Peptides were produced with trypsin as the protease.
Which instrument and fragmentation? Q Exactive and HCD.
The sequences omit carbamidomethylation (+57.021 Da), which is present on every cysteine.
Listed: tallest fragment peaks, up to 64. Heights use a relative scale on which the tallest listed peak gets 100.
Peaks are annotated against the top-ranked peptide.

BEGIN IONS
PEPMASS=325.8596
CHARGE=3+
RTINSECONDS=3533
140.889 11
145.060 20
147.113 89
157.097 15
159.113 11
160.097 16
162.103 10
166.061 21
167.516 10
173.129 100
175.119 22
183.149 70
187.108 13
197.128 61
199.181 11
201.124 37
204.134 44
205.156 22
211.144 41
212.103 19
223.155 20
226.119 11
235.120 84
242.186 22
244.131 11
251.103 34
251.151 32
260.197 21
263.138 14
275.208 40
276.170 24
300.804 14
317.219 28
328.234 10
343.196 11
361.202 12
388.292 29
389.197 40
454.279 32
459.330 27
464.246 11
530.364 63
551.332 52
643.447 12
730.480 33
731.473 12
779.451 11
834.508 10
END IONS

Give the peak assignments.
y1+ 147.113; y3++ 159.113; y2-NH3+ 187.108; b2+ 197.128; y2+ 204.134; y5++ 276.170; y3+ 317.219; y4+ 454.279; y5+ 551.332; y7+ 779.451

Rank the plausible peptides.
VPLDPHIGK
Confidence: near certain